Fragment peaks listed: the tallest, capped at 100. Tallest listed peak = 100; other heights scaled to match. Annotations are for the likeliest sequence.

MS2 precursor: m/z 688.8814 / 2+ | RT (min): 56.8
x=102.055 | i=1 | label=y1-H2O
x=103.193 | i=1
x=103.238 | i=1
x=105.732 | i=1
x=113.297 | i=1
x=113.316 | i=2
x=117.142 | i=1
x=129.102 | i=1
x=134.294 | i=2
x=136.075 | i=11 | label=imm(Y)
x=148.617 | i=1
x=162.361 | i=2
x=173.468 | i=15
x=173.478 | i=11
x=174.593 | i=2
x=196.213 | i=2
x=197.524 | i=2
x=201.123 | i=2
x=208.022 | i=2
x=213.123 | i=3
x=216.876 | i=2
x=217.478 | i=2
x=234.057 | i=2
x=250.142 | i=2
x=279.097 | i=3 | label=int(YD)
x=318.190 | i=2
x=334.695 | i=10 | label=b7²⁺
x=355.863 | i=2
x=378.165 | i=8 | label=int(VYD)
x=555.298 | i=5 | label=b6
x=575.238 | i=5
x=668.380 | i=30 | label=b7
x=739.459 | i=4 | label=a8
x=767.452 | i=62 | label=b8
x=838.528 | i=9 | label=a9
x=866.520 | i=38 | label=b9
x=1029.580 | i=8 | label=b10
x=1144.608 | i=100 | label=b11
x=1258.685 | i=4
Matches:
1) RGAQAAIVVYDIT (near certain)
Theoretical neutral mass: 1375.7460 Da; Error: +1.7 ppm; Share of listed intensity explained: 80%; Precursor neutral mass: 1375.748 Da; Residues the ladder does not order: R1-A6, I12-T13

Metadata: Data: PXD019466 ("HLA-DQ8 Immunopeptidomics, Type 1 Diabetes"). The origin of the sample is Homo sapiens. Cells lysed, HLA-DQ purified with anti-DQ antibody (SPV-L3), peptides eluted with acetic acid, RP-HPLC fractionated, concatenated fractions analysed by nanoLC on Orbitrap Fusion, data-dependent acquisition. Recorded for this sample: material: B lymphoblastoid cells (EBV-transformed), HLA-DQ8 immunopurified peptides; extract: anti-HLA-DQ immunoaffinity, acid elution. The experiment did not involve protease digestion of the sample. Recorded on Orbitrap Fusion.